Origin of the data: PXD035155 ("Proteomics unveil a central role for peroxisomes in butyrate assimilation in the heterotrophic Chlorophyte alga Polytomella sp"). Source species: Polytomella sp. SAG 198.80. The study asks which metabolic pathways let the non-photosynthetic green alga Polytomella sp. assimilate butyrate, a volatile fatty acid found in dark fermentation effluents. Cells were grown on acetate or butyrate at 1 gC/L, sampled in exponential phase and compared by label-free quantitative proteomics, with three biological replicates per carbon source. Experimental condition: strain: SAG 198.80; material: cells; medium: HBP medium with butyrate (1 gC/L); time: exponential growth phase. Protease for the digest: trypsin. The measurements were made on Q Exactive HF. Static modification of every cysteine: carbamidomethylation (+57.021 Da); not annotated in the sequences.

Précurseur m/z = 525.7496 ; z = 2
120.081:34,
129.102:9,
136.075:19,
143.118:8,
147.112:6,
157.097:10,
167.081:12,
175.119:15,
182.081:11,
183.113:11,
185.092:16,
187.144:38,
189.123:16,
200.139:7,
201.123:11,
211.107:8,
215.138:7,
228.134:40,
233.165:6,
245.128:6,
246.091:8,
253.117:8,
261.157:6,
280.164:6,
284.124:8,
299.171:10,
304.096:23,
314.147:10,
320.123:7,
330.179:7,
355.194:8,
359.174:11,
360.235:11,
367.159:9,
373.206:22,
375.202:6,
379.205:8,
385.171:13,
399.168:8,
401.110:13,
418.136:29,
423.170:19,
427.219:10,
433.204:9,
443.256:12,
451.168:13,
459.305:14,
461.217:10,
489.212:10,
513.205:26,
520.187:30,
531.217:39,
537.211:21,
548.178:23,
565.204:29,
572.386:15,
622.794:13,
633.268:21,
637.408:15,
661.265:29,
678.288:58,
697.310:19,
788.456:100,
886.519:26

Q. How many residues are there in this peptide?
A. Its length is 10 residues.

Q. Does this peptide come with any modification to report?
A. Negative.

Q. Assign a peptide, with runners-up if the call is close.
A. {"INMGDFPSLG": "confident"}

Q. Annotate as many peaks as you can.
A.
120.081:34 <Imm-F>,
129.102:9 <none>,
136.075:19 <none>,
143.118:8 <none>,
147.112:6 <none>,
157.097:10 <none>,
167.081:12 <none>,
175.119:15 <none>,
182.081:11 <none>,
183.113:11 <none>,
185.092:16 <none>,
187.144:38 <none>,
189.123:16 <y2>,
200.139:7 <a2>,
201.123:11 <none>,
211.107:8 <b2-NH3>,
215.138:7 <none>,
228.134:40 <b2>,
233.165:6 <none>,
245.128:6 <none>,
246.091:8 <none>,
253.117:8 <none>,
261.157:6 <none>,
280.164:6 <none>,
284.124:8 <none>,
299.171:10 <none>,
304.096:23 <int(MGD)>,
314.147:10 <none>,
320.123:7 <int(GDF)>,
330.179:7 <none>,
355.194:8 <y4-H2O>,
359.174:11 <b3>,
360.235:11 <none>,
367.159:9 <none>,
373.206:22 <y4>,
375.202:6 <none>,
379.205:8 <none>,
385.171:13 <none>,
399.168:8 <b4-NH3>,
401.110:13 <none>,
418.136:29 <int(NMGD)>,
423.170:19 <none>,
427.219:10 <none>,
433.204:9 <none>,
443.256:12 <none>,
451.168:13 <none>,
459.305:14 <none>,
461.217:10 <none>,
489.212:10 <none>,
513.205:26 <b5-H2O>,
520.187:30 <none>,
531.217:39 <b5>,
537.211:21 <none>,
548.178:23 <none>,
565.204:29 <none>,
572.386:15 <none>,
622.794:13 <none>,
633.268:21 <none>,
637.408:15 <none>,
661.265:29 <b6-NH3>,
678.288:58 <b6>,
697.310:19 <none>,
788.456:100 <none>,
886.519:26 <none>

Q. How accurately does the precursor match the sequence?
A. Referenced to the computed m/z of 525.7499, the error is -0.5 ppm.